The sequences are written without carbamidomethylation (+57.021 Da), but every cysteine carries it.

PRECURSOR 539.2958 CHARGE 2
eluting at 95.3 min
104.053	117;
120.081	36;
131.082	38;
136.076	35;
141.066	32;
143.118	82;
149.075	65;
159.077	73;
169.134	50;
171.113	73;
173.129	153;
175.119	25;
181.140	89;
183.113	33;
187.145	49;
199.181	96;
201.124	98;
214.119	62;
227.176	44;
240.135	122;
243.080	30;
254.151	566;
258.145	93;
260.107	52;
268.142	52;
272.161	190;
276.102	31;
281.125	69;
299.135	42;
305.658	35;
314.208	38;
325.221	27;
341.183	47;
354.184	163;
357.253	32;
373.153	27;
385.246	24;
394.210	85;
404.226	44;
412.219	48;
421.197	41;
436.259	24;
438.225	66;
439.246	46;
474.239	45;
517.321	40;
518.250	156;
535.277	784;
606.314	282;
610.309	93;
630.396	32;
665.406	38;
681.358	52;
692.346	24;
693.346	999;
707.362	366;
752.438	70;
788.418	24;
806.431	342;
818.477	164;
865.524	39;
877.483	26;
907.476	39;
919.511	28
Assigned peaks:
* 181.14 = y1
* 438.23 = y3
* 535.28 = y4
* 606.31 = y5
* 693.35 = y6
* 806.43 = y7
* 919.51 = y8
* 159.08 = b2
* 272.16 = b3
* 385.25 = b4
* 421.20 = y3-NH3
* 518.25 = y4-NH3
* 788.42 = y7-H2O
* 141.07 = b2-H2O
* 254.15 = b3-H2O
* 131.08 = a2
* 357.25 = a4
* 173.13 = int. SL-CO
* 183.11 = int. SL-H2O
* 199.18 = int. LL-CO
* 201.12 = int. SL
* 227.18 = int. LL
* 314.21 = int. SLL
Interpretation: ASLLSAPPCR(+6)
Estimated confidence: confident
Modifications: a heavy SILAC label on R10 | Calculated mass: 1076.5744 Da | Matched intensity: 61% | From protein: Myoferlin (MYOF, Q9NZM1)

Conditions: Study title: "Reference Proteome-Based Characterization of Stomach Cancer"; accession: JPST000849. Sample: Homo sapiens. The sample: strain: SNU-5; material: cells; health: stomach cancer; fraction: fraction 7. Protease: trypsin. Mass spectrometer: Q Exactive. Fragmentation method: HCD.